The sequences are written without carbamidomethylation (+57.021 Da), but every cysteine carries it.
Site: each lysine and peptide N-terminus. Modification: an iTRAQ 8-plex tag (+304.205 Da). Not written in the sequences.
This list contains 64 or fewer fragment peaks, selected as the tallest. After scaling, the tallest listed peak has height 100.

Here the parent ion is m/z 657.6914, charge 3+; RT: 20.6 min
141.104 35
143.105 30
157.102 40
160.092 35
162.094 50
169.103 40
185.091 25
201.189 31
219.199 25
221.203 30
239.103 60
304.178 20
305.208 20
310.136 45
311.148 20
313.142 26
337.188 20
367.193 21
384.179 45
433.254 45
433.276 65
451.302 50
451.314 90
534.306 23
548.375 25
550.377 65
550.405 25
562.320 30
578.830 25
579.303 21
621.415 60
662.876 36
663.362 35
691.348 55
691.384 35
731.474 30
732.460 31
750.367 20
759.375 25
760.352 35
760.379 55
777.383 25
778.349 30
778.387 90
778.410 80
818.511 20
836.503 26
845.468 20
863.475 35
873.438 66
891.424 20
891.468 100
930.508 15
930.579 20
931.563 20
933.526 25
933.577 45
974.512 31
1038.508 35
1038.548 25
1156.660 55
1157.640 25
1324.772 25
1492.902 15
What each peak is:
| m/z | ion |
|---|---|
| 451.31 | y1 |
| 550.38 | y2 |
| 621.42 | y3 |
| 836.50 | y5 |
| 933.58 | y6 |
| 433.28 | b1 |
| 562.32 | b2 |
| 691.35 | b3 |
| 778.39 | b4 |
| 891.47 | b5 |
| 1038.51 | b6 |
| 732.46 | y4-NH3 |
| 818.51 | y5-H2O |
| 760.38 | b4-H2O |
| 534.31 | a2 |
| 663.36 | a3 |
| 863.48 | a5 |
| 305.21 | cleaved tag |
Best hit: QEESLM[+15.9949]PSQAVK
How sure: 99%
PTMs: oxidation on M6; Chemical formula: C70[13C]14H143N21[15N]2O28S; Intensity explained: 37%; From protein: EH domain-containing protein 1 (MAP4K2, A0ABI8AQW1); Organism: Felis catus; Order taken from the database: S8-Q9

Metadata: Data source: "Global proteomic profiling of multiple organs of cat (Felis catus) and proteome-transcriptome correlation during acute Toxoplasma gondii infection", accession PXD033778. Species sampled: Felis catus. Experimental condition: time: 7 days post-infection. The protease used was trypsin. Analysis was carried out on TripleTOF 5600.